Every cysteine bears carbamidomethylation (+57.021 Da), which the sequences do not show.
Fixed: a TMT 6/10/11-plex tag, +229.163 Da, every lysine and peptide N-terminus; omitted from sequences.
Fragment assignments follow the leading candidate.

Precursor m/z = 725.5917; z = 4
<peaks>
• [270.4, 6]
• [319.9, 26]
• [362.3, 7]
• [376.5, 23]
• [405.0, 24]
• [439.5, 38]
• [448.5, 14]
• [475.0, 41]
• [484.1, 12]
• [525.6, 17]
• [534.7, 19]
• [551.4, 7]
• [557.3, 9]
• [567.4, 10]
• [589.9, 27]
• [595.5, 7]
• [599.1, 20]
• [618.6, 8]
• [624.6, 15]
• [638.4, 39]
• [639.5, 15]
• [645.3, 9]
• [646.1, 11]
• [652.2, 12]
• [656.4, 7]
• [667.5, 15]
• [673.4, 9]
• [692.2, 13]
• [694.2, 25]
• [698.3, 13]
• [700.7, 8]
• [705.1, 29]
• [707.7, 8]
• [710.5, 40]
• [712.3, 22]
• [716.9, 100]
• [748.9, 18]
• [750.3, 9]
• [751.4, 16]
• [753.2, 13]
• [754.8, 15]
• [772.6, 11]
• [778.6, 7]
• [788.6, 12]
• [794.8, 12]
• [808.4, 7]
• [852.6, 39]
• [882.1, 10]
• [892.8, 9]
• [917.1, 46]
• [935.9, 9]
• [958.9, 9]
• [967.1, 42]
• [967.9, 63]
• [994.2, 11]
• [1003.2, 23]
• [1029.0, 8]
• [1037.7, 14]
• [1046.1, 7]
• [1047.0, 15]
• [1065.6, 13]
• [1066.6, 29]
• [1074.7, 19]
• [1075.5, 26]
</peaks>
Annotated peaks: 652.2 = y5, 753.2 = y6, 794.8 = y11++, 852.6 = y12++, 917.1 = y13++, 967.1 = y14++, 1003.2 = y15++, 698.3 = y16+++, 754.8 = y18+++, 778.6 = y19+++, 567.4 = b3, 638.4 = b4, 319.9 = b4++, 751.4 = b5, 376.5 = b5++, 808.4 = b6, 405.0 = b6++, 448.5 = b7++, 484.1 = b8++, 599.1 = b10++, 656.4 = b11++, 557.3 = b12+++, 892.8 = b13++, 595.5 = b13+++, 935.9 = b14++, 624.6 = b14+++, 750.3 = b17+++, 788.6 = b18+++, 639.5 = b4 13C
Putative peptide: HSLALGSATEDKDSM[Oxidation]ETDDCSR
How sure: firm
Lower-ranked matches: none in contention
Modifications: oxidation on M15
Elemental formula: C110[13C]8H193N31[15N]2O47S2
Error: -0.0 ppm
Share of listed intensity explained: 41%
Bonds covered: 15 of 21
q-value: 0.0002
Protein: Nucleoporin NUP188 (NUP188, Q5SRE5)
Organism: Homo sapiens
Order not fixed by the main ion series: H1-L3, M15-E16, D19-R22

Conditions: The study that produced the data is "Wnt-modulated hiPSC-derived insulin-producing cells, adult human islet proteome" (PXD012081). Organism of origin: Homo sapiens. Digestion enzyme: trypsin. The fragmentation method was CID, and the measurements were made on Orbitrap Fusion. Fragment masses are of low resolution, good to about 0.5 m/z.